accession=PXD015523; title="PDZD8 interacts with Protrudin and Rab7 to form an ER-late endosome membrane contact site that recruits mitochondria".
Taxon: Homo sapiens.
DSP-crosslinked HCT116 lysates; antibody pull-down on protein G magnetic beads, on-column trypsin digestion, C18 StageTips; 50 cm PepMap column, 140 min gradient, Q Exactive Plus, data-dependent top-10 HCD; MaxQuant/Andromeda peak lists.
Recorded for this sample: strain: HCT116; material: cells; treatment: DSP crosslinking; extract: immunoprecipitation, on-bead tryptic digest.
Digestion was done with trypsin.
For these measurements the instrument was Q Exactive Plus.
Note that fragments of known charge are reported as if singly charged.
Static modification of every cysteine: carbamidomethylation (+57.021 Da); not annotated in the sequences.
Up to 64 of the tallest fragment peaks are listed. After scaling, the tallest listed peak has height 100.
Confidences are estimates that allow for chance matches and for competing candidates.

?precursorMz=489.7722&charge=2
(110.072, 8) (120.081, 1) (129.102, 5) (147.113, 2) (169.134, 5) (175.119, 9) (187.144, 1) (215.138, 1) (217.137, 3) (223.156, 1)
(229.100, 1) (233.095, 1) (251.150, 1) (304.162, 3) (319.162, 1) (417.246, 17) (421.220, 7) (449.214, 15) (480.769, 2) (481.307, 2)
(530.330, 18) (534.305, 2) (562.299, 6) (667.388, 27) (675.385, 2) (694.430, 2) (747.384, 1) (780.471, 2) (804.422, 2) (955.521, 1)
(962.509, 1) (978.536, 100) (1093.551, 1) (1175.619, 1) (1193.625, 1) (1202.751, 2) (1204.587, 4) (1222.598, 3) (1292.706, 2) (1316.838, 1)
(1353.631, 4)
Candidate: [-17.0265]-QSIHILER, probability 99%
Mods: cyclisation to pyroglutamate on the N-terminus
Chemical formula: C43H71N13O13
Theoretical neutral mass: 977.5294 Da
Intensity explained: 82%
Bond coverage: 6 of 7
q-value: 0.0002
Protein match: Oxysterol-binding protein-related protein 6 (OSBPL6, Q9BZF3)
Protein positions: 34-41
Protein's organism: Homo sapiens
Precursor neutral mass: 977.530 Da
Order not shown by the fragments: Q1-S2
What each peak is:
ion	m/z
immonium H	110.072
y1	175.119
internal IH-CO	223.156
internal IH	251.150
y2	304.162
y3	417.246
a4	421.220
b4	449.214
p-H2O^2	480.769
y4	530.330
a5	534.305
b5	562.299
y5	667.388
b6	675.385
y6	780.471
b7	804.422
p	978.536